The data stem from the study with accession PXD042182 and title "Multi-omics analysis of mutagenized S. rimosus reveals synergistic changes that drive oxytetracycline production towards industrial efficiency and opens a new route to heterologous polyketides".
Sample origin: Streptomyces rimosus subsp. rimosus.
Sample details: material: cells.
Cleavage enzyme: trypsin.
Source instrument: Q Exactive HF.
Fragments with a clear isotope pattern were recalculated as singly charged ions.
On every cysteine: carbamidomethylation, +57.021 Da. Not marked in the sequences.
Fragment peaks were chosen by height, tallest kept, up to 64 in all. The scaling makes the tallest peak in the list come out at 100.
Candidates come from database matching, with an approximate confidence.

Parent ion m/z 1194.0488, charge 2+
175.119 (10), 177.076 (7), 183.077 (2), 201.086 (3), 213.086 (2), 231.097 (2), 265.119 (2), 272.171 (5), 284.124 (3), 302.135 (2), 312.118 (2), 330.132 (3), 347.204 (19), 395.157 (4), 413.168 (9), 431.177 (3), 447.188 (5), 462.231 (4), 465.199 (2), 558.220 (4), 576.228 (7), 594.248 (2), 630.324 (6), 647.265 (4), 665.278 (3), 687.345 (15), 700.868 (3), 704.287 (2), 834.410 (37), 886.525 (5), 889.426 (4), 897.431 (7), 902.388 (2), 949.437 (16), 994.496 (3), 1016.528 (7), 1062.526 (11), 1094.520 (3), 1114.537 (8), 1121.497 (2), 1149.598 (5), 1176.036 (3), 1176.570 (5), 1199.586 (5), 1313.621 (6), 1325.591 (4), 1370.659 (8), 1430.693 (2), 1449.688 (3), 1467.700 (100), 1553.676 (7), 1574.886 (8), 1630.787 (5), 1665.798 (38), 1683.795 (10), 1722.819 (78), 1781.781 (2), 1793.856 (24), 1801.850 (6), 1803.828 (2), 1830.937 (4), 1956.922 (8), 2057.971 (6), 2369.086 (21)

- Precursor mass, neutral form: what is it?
  2386.083 Da, obtained as 2 × (m/z − 1.00728).

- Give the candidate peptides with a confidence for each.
  EAETYAGPTPGGGHLDFGPADATR
Certainty: 0.99

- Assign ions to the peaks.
  y1 175.119
y3 347.204
y4 462.231
y6 630.324
y7 687.345
y8 834.410
y9 949.437
y10 1062.526
y11 1199.586
y13 1313.621
y14 1370.659
y15 1467.700
y17 1665.798
y18 1722.819
y19 1793.856
y19²⁺ 897.431
y20 1956.922
y21 2057.971
b2 201.086
b3 330.132
b4 431.177
b5 594.248
b6 665.278
b14 1325.591
b16 1553.676
y15-H2O 1449.688
b2-H2O 183.077
b3-H2O 312.118
b4-H2O 413.168
b5-H2O 576.228
b6-H2O 647.265
b7-H2O 704.287
b9-H2O 902.388
a3 302.135
ET-H2O internal 213.086
ET internal 231.097
TY internal 265.119
PAD internal 284.124
AETY internal 465.199

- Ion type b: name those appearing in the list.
  b2, b3, b4, b5, b6, b14 and b16.

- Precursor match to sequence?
  m/z (calc) = 1194.0486; error = +0.2 ppm.

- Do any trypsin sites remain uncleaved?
  None were missed.